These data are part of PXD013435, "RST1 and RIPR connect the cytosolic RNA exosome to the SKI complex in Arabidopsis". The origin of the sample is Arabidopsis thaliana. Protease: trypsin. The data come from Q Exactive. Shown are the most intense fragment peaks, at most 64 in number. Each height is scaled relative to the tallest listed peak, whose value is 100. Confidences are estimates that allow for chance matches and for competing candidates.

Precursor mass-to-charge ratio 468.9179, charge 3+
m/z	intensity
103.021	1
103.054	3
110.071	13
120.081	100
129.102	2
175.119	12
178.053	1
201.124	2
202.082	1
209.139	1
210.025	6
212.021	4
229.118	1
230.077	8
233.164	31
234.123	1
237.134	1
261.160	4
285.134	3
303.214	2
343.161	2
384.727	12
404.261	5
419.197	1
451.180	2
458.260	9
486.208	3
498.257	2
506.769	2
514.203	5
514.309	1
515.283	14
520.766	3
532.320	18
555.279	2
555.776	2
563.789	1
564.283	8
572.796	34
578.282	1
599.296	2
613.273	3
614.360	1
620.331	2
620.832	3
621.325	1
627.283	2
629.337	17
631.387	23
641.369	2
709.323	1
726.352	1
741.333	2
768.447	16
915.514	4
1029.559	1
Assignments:
- 175.12: y1
- 303.21: y2
- 404.26: y3
- 532.32: y4
- 631.39: y5
- 768.45: y6
- 384.73: y6++
- 915.51: y7
- 458.26: y7++
- 1029.56: y8
- 515.28: y8++
- 572.80: y9++
- 629.34: y10++
- 261.16: b2
- 514.31: y4-H2O
- 614.36: y5-NH3
- 506.77: y8-NH3++
- 563.79: y9-H2O++
- 564.28: y9-NH3++
- 620.33: y10-H2O++
- 233.16: a2
- 201.12: int LD-CO
- 202.08: int DN-CO
- 209.14: int HV-CO
- 229.12: int LD
- 230.08: int DN
- 237.13: int HV
- 285.13: int FH
- 343.16: int LDN
- 514.20: int DNFH
- 110.07: imm(H)
- 120.08: imm(F)
Match: FLDNFHVQTKR
Match probability: 99%
Molecular formula: C64H97N19O17; Theoretical neutral mass: 1403.7310 Da; Precursor error: +0.6 ppm; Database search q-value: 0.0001; Precursor neutral mass: 1403.732 Da; Residues whose order the peaks leave open: none